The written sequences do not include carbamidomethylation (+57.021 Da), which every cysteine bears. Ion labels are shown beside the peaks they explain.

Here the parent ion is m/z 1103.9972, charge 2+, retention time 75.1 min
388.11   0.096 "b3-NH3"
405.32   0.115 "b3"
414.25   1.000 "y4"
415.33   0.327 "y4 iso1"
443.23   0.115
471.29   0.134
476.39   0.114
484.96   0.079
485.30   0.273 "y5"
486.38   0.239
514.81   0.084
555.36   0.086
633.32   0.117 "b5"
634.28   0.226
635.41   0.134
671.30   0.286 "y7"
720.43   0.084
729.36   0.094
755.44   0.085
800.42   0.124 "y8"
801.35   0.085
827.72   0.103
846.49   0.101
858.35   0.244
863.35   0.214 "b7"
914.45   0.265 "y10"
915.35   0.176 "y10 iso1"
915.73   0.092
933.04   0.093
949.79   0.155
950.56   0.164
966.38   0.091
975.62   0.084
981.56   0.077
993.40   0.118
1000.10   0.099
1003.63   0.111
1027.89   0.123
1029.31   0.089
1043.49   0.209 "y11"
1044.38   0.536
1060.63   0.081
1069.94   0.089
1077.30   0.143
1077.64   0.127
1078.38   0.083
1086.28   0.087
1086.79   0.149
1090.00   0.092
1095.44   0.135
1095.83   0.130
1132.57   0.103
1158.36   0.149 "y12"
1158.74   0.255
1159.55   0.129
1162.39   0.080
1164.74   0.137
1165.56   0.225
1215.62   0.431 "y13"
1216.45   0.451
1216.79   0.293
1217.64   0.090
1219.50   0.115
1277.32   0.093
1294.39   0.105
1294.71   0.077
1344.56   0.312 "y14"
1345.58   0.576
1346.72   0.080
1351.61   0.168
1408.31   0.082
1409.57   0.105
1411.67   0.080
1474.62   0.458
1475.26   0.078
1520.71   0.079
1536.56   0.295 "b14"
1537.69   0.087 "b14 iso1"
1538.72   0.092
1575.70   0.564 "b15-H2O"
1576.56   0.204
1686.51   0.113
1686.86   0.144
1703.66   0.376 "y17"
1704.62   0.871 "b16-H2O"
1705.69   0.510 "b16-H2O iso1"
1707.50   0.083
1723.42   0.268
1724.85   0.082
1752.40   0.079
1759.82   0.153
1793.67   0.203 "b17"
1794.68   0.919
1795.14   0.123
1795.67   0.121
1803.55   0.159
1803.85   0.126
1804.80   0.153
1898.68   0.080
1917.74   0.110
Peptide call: YQLVETEEGDEGGEGEAPLGK
ID confidence: 0.99
PTMs: none | Formula: C93H143N23O39 | Theoretical neutral mass: 2205.9914 Da | Share of listed intensity explained: 37% | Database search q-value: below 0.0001 | Organism: Prymnesium parvum

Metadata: Sample organism: Prymnesium parvum. Recorded for this sample: strain: 12B1; material: lyophilized cell pellet; extract: tryptic peptides (urea/SDS lysate). The peptides result from digestion with trypsin. The spectra come from Orbitrap Fusion, and fragmentation was by CID. Fragments were measured at unit resolution, so match them within 0.5 m/z.